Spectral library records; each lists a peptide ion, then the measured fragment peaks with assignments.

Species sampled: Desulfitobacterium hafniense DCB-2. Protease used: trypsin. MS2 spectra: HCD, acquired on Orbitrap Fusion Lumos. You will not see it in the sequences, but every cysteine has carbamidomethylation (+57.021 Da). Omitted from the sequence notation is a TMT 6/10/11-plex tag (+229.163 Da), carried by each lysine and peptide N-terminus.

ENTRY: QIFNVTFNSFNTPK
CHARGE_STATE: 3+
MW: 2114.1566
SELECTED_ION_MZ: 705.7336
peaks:
- 120.082	48 [Imm-F]
- 184.073	2 [int(NS-H2O)]
- 202.084	6 [int(NS)]
- 207.115	7
- 216.100	7 [int(NT)]
- 217.099	4
- 221.130	8 [int(TF-CO)]
- 230.172	18 [whole tag]
- 230.179	2
- 237.170	7 [y2++]
- 245.094	3
- 249.126	3 [int(TF)]
- 262.121	15 [int(FN)]
- 297.158	4
- 304.132	4
- 309.698	3
- 313.247	3
- 314.117	2
- 330.237	4 [a1]
- 331.143	7 [int(FNS-H2O)]
- 332.127	2
- 335.712	3 [y4-H2O++]
- 349.154	5 [int(FNS)]
- 358.233	26 [b1]
- 363.170	3 [int(TFN)]
- 366.720	4
- 376.280	25 [y1]
- 386.264	2
- 416.255	3
- 443.323	5 [a2]
- 449.260	3
- 451.202	2
- 457.773	6
- 458.268	4
- 466.779	4
- 471.318	41 [b2]
- 473.334	100 [y2]
- 517.311	2
- 530.356	2
- 556.372	5 [y3-H2O]
- 574.383	13 [y3]
- 590.393	3 [a3]
- 618.388	31 [b3]
- 635.415	2
- 670.416	9 [y4-H2O]
- 671.401	9 [y4-NH3]
- 688.427	20 [y4]
- 731.430	3
- 732.432	83 [b4]
- 803.506	11 [a5]
- 818.471	2 [y5-NH3]
- 831.501	40 [b5]
- 835.496	8 [y5]
- 888.524	6
- 914.539	24 [b6-H2O]
- 922.529	5 [y6]
- 932.550	32 [b6]
- 1019.549	2 [y7-NH3]
- 1036.573	3 [y7]
- 1051.625	3 [a7]
- 1061.609	5 [b7-H2O]
- 1079.620	5 [b7]
- 1193.664	5 [b8]
- 1262.685	4 [b9-H2O]
//
Posterior probability: 0.99

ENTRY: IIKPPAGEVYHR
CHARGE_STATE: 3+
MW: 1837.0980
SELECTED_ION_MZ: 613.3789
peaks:
- 110.072	24 [Imm-H]
- 136.077	7 [Imm-Y]
- 158.094	5 [y1-NH3]
- 173.151	4
- 175.121	33 [y1]
- 178.253	12
- 186.155	7
- 188.161	5
- 230.172	100 [whole tag]
- 230.179	9
- 252.148	6
- 295.154	8 [y2-NH3]
- 301.132	6 [int(YH)]
- 312.181	5 [y2]
- 315.262	25 [a1]
- 343.258	27 [b1]
- 344.216	5
- 355.164	5 [int(PAGE)]
- 376.279	5
- 386.264	15
- 393.308	10
- 407.306	14 [b3++]
- 416.275	5
- 452.218	11 [int(PPAGE)]
- 456.343	16 [b2]
- 471.354	4 [int(IK)]
- 473.370	7
- 475.245	4 [y3]
- 497.310	4
- 498.312	8
- 499.349	4
- 523.292	7
- 551.287	5 [int(PPAGEV)]
- 568.390	4 [b7++]
- 574.314	9 [y4]
- 581.858	11
- 618.913	11
- 632.911	15 [b8++]
- 655.479	5
- 656.476	7
- 658.485	5
- 676.404	4
- 682.446	6 [b9++]
- 686.355	4
- 714.351	5
- 748.940	4
- 760.379	4 [y6]
- 764.478	4
- 813.603	6 [b3]
- 831.416	6 [y7]
- 841.002	9
- 842.505	5
- 843.005	6
- 851.411	6
- 868.438	4
- 928.470	14 [y8]
- 965.490	5
- 1008.499	11 [y9-NH3]
- 1025.523	54 [y9]
- 1338.741	4
- 1521.860	4
- 1522.862	5
- 1524.865	5
- 1530.881	4
//
Posterior probability: 0.99

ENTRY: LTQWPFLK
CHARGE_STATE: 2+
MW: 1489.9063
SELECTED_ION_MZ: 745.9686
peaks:
- 159.093	5 [Imm-W]
- 173.151	5
- 176.161	2
- 178.253	5
- 186.155	4
- 188.161	3
- 217.136	4 [int(PF-CO)]
- 221.162	2
- 229.169	1
- 229.188	1
- 230.116	6 [int(TQ)]
- 230.172	75 [whole tag]
- 245.131	6 [int(PF)]
- 256.147	1
- 287.153	2
- 315.262	21 [a1]
- 343.258	29 [b1]
- 358.216	2 [int(PFL)]
- 376.279	34 [y1]
- 400.280	5
- 400.316	3
- 416.196	2 [int(TQW)]
- 416.311	5 [a2]
- 426.296	4 [b2-H2O]
- 431.212	3 [int(WPF)]
- 444.306	27 [b2]
- 461.333	8
- 489.364	19 [y2]
- 500.344	2
- 504.323	2
- 528.340	6
- 544.371	17 [a3]
- 554.355	10 [b3-H2O]
- 572.366	56 [b3]
- 575.360	3
- 578.371	4
- 629.389	2
- 636.434	11 [y3]
- 714.456	2
- 715.474	1 [y4-H2O]
- 723.954	2
- 726.441	1
- 730.451	29 [a4]
- 732.484	1
- 733.487	100 [y4]
- 736.962	1 [p-H2O++]
- 737.455	2 [p-NH3++]
- 758.446	29 [b4]
- 764.452	1
- 855.500	3 [b5]
- 902.541	2 [y5-NH3]
- 919.568	21 [y5]
- 974.574	5 [a6]
- 1002.569	9 [b6]
- 1030.600	5 [y6-NH3]
- 1047.627	5 [y6]
- 1087.659	3 [a7]
- 1115.654	5 [b7]
- 1148.675	12 [y7]
- 1261.760	4
- 1318.785	2
- 1332.798	6
- 1333.796	9
- 1335.807	12
//
Posterior probability: 0.99

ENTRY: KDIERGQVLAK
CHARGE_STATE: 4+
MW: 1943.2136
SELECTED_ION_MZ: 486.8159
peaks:
- 104.035	8
- 110.072	20
- 136.077	8
- 175.121	13
- 178.250	16
- 178.256	12
- 230.172	93 [whole tag]
- 280.223	7
- 343.258	7
- 344.745	11
- 351.735	38 [b2++]
- 358.739	10
- 372.571	7
- 376.280	50 [y1]
- 408.277	8 [b3++]
- 419.932	8
- 424.257	11
- 425.261	28
- 429.308	7 [y2-H2O]
- 429.598	11
- 433.302	8
- 447.318	72 [y2]
- 452.955	22
- 461.802	10
- 471.041	13
- 472.799	14 [b4++]
- 480.987	8
- 481.320	17
- 499.982	8 [b9+++]
- 500.315	10 [b9+++ M+1]
- 529.665	10
- 529.839	8
- 542.337	11 [b5-NH3++]
- 547.345	7
- 560.402	45 [y3]
- 570.848	15 [b6-NH3++]
- 572.362	10
- 572.696	12
- 579.361	21 [b6++]
- 590.701	10
- 596.043	43
- 596.376	100
- 620.881	12
- 621.382	13
- 621.896	22 [y9++]
- 634.878	39 [b7-NH3++]
- 651.384	24
- 659.472	11 [y4]
- 678.928	15
- 679.411	9 [y10++]
- 684.413	15 [b8-NH3++]
- 692.926	10 [b8++]
- 735.472	7
- 735.971	8
- 749.467	16 [b9++]
- 784.988	8 [b10++]
- 793.994	9
- 814.496	9
- 814.997	21
- 815.493	23
- 815.995	26
- 818.005	10
- 818.503	12
- 844.553	8 [y6]
//
Posterior probability: 0.99

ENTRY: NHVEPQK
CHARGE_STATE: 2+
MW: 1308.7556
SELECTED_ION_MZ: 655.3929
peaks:
- 110.072	9 [Imm-H]
- 116.071	3
- 157.134	3
- 158.131	3
- 173.151	3
- 175.158	5
- 176.167	2
- 178.250	11
- 178.257	3
- 188.161	5
- 209.141	6 [int(HV-CO)]
- 226.121	3 [int(PQ)]
- 230.172	50 [whole tag]
- 230.179	4
- 237.137	6 [int(HV)]
- 247.198	3
- 316.221	11 [a1]
- 344.216	43 [b1]
- 348.170	5 [int(HVE-H2O)]
- 366.180	3 [int(HVE)]
- 376.280	23 [y1]
- 423.216	3
- 443.267	3
- 444.265	5
- 447.272	3
- 453.282	30 [a2]
- 454.265	2
- 464.250	4 [b2-NH3]
- 481.277	65 [b2]
- 483.785	3 [y6++]
- 504.339	9 [y2]
- 514.326	2
- 525.419	2
- 535.326	2
- 552.263	3
- 552.351	13 [a3]
- 563.320	4 [b3-NH3]
- 580.346	38 [b3]
- 601.393	100 [y3]
- 646.385	3 [p-H2O++]
- 646.878	20 [p-NH3++]
- 664.369	2
- 665.399	2
- 681.394	14 [a4]
- 692.363	4 [b4-NH3]
- 709.389	51 [b4]
- 712.426	20 [y4-H2O]
- 730.436	35 [y4]
- 740.421	2
- 806.445	2 [b5]
- 829.505	18 [y5]
- 839.488	2
- 860.438	2
- 906.510	3 [a6]
- 934.502	6 [b6]
- 951.531	2
- 952.511	3
- 966.565	16 [y6]
- 1080.609	5
- 1134.624	4
- 1135.624	7
- 1151.651	12
- 1152.646	33
- 1155.652	12
//
Posterior probability: 0.99

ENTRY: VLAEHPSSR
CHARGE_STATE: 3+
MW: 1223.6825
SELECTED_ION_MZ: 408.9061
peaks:
- 102.056	5 [Imm-E]
- 110.072	98 [Imm-H]
- 112.088	2 [Imm-R-NH3]
- 115.088	3
- 116.072	3
- 157.099	6 [int(PS-CO)]
- 158.094	9 [y1-NH3]
- 167.083	2 [int(PS-H2O)]
- 175.073	2 [int(SS)]
- 175.121	19 [y1]
- 185.094	6 [int(PS)]
- 202.121	3
- 221.106	5
- 223.624	10 [y4++]
- 227.116	2
- 229.004	1
- 230.173	22 [whole tag]
- 235.121	4 [int(HP)]
- 244.143	1 [y2-H2O]
- 245.127	8 [y2-NH3]
- 249.101	4 [int(EH-H2O)]
- 254.116	4 [int(PSS-H2O)]
- 262.154	8 [y2]
- 267.112	3 [int(EH)]
- 271.143	2
- 272.127	2 [int(PSS)]
- 283.149	1 [y5-H2O++]
- 289.154	4
- 290.138	1
- 292.154	2 [y5++]
- 301.247	16 [a1]
- 314.149	3
- 328.258	2
- 329.242	40 [b1]
- 331.176	3 [y3-H2O]
- 332.160	8 [y3-NH3]
- 338.149	1 [int(AEH)]
- 349.187	31 [y3]
- 351.736	2
- 359.171	1
- 367.235	1
- 386.207	2
- 390.239	3 [b5++]
- 394.176	1
- 398.219	1
- 411.203	2
- 414.332	6 [a2]
- 416.229	3
- 428.229	13 [y4-H2O]
- 429.213	14 [y4-NH3]
- 441.344	2
- 442.328	57 [b2]
- 446.240	100 [y4]
- 463.313	1
- 485.370	8 [a3]
- 513.365	68 [b3]
- 583.300	6 [y5]
- 614.414	23 [a4]
- 642.409	50 [b4]
- 712.343	2 [y6]
- 751.473	2 [a5]
- 779.468	1 [b5]
- 783.381	3 [y7]
- 896.466	2 [y8]
//
Posterior probability: 0.99